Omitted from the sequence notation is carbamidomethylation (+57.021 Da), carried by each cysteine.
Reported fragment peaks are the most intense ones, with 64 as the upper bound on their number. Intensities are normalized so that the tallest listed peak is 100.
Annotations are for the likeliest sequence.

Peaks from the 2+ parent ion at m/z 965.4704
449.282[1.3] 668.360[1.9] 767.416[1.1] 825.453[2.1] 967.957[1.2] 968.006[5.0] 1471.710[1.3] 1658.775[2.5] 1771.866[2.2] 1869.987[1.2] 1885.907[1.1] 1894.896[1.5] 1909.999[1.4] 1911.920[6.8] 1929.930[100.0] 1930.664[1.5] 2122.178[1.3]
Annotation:
- 668.360: y6
- 767.416: y7
- 1658.775: y15
- 1771.866: y16
- 1929.930: parent
Peptide call: GTIGESNYHFGVTYVGTK - possible

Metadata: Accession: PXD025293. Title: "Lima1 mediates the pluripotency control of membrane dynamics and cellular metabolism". The origin of the sample is Mus musculus. The digestion used trypsin. Acquisition was done on timsTOF Pro. Fragment m/z values are singly charged equivalents where a charge could be assigned, and as recorded otherwise.